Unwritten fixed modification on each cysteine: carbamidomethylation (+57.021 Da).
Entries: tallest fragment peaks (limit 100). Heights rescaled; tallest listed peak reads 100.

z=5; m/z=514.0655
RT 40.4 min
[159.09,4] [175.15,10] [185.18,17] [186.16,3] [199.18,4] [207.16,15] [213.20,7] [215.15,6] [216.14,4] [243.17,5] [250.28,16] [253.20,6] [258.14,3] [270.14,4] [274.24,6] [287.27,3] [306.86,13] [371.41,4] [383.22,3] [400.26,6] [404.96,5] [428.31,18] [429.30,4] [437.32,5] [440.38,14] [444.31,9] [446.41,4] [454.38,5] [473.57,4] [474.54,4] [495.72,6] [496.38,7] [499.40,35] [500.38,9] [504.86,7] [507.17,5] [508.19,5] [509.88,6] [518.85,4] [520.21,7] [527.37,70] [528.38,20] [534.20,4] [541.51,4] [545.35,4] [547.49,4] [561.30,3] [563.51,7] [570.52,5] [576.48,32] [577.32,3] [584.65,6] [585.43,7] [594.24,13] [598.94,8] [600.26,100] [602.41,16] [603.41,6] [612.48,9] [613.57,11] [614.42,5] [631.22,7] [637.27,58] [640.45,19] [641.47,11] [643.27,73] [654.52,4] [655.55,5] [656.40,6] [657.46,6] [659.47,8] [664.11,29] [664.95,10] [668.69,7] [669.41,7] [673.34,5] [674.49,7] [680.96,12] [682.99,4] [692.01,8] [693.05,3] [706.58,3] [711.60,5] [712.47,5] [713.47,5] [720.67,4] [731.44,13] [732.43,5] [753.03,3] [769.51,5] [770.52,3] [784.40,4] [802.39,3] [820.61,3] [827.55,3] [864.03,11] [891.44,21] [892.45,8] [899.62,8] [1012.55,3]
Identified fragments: 175.15 [y1 +R]; 274.24 [y2 +V]; 444.31 [y4 +GL]; 545.35 [y5 +T]; 602.41 [y6 +G]; 731.44 [y7 +E]; 891.44 [y8 +C]; 864.03 [y15 2+]; 576.48 [y15 3+]; 899.62 [y16 2+ +A]; 600.26 [y16 3+]; 680.96 [y18 3+ +LE]; 270.14 [b2 +LR]; 428.31 [b4 +TG]; 527.37 [b5 +V]; 640.45 [b6 +L]; 769.51 [b7 +E]; 253.20 [b2-NH3]; 499.40 [a5]; 612.48 [a6]; 643.27 [y11 2+ or y17 3+]; 429.30 [b4 isotope]; 603.41 [y6 isotope]; 732.43 [y7 isotope]; 892.45 [y8 isotope]
Best match: LRTGVLEASTRPCPHCEGTGLVR
Chance of being right: 99%
Other contenders: none found
Modified residues: only the fixed ones
Molecular formula: C106H180N36O34S2
Theoretical neutral mass: 2565.2904 Da
Mass error: +0.3 ppm
Intensity explained: 48%
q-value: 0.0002
From protein: Ribonuclease E (rne, A0ABU5LQ99)
Residues the ladder does not order: L1-R2, T3-G4, S9-H15, G20-L21

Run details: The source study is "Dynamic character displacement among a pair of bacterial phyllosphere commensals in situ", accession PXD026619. Species in the dataset: Rhizobium sp. Leaf68 and Sphingomonas sp. Leaf257. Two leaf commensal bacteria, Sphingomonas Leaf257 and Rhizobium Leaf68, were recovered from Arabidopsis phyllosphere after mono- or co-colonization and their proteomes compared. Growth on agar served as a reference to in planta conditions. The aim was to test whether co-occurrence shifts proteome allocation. Digestion: trypsin. Setup: Orbitrap Fusion, HCD. Fragment m/z values are accurate only to about 0.5.